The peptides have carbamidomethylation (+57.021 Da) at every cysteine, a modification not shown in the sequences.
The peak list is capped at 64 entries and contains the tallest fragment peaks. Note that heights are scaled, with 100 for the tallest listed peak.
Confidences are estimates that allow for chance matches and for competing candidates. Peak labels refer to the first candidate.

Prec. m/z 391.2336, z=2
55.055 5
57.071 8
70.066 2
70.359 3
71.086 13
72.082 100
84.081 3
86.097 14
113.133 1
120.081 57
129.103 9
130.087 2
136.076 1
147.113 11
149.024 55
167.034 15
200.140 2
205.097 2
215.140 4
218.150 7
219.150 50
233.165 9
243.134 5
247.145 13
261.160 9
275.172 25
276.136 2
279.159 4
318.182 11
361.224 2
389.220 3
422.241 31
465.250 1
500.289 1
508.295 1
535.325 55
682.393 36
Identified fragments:
  147.113 y1 +K
  218.150 y2 +A
  275.172 y3 +G
  422.241 y4 +F
  535.325 y5 +L
  682.393 y6 +F
  247.145 b2 +VF
  129.103 y1-H2O
  130.087 y1-NH3
  200.140 y2-H2O
  219.150 a2
  205.097 internal FG
  233.165 internal FL-CO
  261.160 internal FL
  276.136 internal FGA
  318.182 internal LFG
  389.220 internal LFGA
  465.250 internal FLFG
  72.082 imm V
  84.081 imm K-NH3
  86.097 imm L/I
  120.081 imm F
Interpretation: VFLFGAK, 0.99
Error: -1.0 ppm | Bonds covered: 6 of 6 | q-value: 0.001 | Stretches of unproven order: none

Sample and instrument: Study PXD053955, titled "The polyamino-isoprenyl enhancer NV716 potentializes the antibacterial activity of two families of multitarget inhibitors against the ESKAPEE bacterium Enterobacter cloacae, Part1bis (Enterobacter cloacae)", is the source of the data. Biological source: Enterobacter cloacae. The sample: strain: ATCC 23355; material: cell lysate; extract: streptavidin enrichment of click-labelled proteins. The enzyme used for digestion was trypsin. Data acquired on Q Exactive Plus. Where isotope peaks gave a fragment's charge, it was converted to its singly charged m/z.